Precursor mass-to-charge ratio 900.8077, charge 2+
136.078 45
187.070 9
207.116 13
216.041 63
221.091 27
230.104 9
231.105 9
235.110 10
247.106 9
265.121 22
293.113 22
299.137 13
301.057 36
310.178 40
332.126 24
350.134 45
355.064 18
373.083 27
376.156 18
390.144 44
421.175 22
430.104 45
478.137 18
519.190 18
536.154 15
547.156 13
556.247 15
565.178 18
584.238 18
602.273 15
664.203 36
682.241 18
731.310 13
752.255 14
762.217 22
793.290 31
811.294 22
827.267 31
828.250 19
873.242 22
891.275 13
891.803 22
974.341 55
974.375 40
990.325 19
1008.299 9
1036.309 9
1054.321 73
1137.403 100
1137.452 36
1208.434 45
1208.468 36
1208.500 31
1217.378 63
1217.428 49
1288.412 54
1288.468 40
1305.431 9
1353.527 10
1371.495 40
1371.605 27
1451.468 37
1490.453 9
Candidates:
1. YGEYAYY[Phospho]EYEY[Phospho]K - 0.30
2. YGEYAY[Phospho]YEYEY[Phospho]K - 0.25
3. Y[Phospho]GEYAYYEYEY[Phospho]K - 0.10
4. YGEYAYYEY[Phospho]EY[Phospho]K - 0.10
The site of the modification is ambiguous.
Labelled peaks (best match):
mz,ion
136.08,imm. Y
216.04,imm. Y(ph)
221.09,b2+
332.13,b3-H2O+
350.13,b3+
390.14,y2+
478.14,internal AYY[Phospho]
519.19,y3+
584.24,b5+
682.24,y4+
793.29,y5-H2O+
811.29,y5+
891.80,prec-H2O++
990.33,b7+
1036.31,y6-H2O+
1054.32,y6+
1217.38,y7+
1288.41,y8+
1451.47,y9+

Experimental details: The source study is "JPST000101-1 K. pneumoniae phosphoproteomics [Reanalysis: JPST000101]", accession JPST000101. Sample source (organism): Klebsiella pneumoniae. Phosphoproteomics of bacteria using a phosphopeptide enrichment protocol designed to identify over 1000 phosphopeptides from a single bacterial sample, used to define serine/threonine phosphorylation motifs. Experimental condition: extract: phosphopeptide enrichment. Digestion protease: trypsin. The experiment used TripleTOF 5600 as its mass spectrometer.